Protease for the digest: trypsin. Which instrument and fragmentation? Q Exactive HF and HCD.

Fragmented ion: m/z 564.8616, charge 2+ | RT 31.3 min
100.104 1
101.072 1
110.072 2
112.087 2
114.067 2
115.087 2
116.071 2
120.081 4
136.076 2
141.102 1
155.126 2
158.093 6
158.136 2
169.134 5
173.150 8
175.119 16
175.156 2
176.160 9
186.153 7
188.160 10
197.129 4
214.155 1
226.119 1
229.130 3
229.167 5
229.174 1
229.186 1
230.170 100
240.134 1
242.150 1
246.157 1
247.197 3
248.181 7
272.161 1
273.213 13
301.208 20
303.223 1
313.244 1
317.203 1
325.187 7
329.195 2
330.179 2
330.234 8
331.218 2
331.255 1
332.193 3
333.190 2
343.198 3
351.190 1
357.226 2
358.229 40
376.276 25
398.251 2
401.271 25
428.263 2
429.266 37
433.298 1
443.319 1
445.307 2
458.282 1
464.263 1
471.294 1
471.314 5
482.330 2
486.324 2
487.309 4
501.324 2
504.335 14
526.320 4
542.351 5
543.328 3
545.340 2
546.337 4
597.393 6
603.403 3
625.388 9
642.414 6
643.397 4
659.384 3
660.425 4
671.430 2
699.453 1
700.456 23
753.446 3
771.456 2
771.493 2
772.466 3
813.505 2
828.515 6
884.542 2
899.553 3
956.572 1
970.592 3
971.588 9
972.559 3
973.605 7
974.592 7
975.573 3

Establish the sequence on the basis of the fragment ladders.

Taking the precursor at m/z 564.8616 with its charge of 2+, we get a neutral mass of 1127.709 Da.

Stepping through the y ions from the C-terminus, beginning from water plus a proton (19.018):
y1 376.276: +357.258 = K(+229.16)
y2 504.335: +128.059 = Q
y3 603.403: +99.068 = V
y4 700.456: +97.053 = P
y5 771.493: +71.037 = A
y6 828.515: +57.022 = G
Remainder from the last y ion to MH+: 300.20 = A with the terminal +229.16

Take a proton (1.007) as the start and read the b series from the N-terminus:
b1 301.208: +300.201 = A with the terminal +229.16
b2 358.229: +57.021 = G
b3 429.266: +71.037 = A
b4 526.320: +97.054 = P
b5 625.388: +99.068 = V
b6 753.446: +128.058 = Q
Taking water and the last b ion from MH+ leaves 357.26 = K(+229.16)

The peptide comes out as [+229.1629]-AGAPVQK[+229.1629], calculated mass 1127.707 Da.

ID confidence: 0.99
What each peak is: y1 at 376.276, y2 at 504.335, y3 at 603.403, y4 at 700.456, y5 at 771.493, y6 at 828.515, b1 at 301.208, b2 at 358.229, b3 at 429.266, b4 at 526.320, b5 at 625.388, b6 at 753.446, y2-H2O at 486.324, y2-NH3 at 487.309, a1 at 273.213, a2 at 330.234, a3 at 401.271, a5 at 597.393, int. PV-CO at 169.134, int. PV at 197.129, int. GAP at 226.119, int. PVQ at 325.187, Imm-Q at 101.072, tag ion at 230.170